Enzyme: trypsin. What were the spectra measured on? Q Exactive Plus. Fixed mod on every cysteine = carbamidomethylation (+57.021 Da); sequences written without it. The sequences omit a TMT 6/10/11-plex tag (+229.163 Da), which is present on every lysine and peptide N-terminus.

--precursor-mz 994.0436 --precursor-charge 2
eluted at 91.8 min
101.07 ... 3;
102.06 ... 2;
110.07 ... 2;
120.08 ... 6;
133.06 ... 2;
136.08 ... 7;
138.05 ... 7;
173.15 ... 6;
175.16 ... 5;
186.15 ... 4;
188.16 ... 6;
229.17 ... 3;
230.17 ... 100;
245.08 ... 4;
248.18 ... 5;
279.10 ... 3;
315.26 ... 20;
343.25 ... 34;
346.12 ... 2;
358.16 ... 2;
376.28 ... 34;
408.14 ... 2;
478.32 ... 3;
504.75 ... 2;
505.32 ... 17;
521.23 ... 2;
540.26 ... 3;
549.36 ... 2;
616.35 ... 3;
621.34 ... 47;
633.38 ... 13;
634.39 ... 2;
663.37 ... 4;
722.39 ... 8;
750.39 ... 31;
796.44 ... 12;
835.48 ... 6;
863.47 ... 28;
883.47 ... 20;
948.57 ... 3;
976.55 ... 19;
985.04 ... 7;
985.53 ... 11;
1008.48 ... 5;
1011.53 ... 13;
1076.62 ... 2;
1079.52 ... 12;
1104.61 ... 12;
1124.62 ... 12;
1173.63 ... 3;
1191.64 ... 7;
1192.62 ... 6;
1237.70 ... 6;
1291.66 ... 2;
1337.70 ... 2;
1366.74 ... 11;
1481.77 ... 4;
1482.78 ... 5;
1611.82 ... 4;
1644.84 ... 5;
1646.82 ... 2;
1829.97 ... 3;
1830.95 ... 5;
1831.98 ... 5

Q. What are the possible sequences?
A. LYDELLQSYQEK, 99%

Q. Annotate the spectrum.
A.
376.28  y1
505.32  y2
633.38  y3
796.44  y4
883.47  y5
1011.53  y6
1124.62  y7
1237.70  y8
1366.74  y9
1481.77  y10
1644.84  y11
343.25  b1
621.34  b3
750.39  b4
863.47  b5
976.55  b6
1104.61  b7
1191.64  b8
1482.78  b10
1611.82  b11
616.35  y3-NH3
1173.63  b8-H2O
315.26  a1
478.32  a2
722.39  a4
835.48  a5
1076.62  a7
985.04  prec-H2O²⁺
985.53  prec-NH3²⁺
245.08  internal-DE
279.10  internal-YD
358.16  internal-DEL
408.14  internal-YDE
521.23  internal-YDEL
101.07  imm. Q
102.06  imm. E
136.08  imm. Y
230.17  tag ion

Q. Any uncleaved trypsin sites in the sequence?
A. There are none.

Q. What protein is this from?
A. Clusterin (CLU, P25473), residues 336 to 347.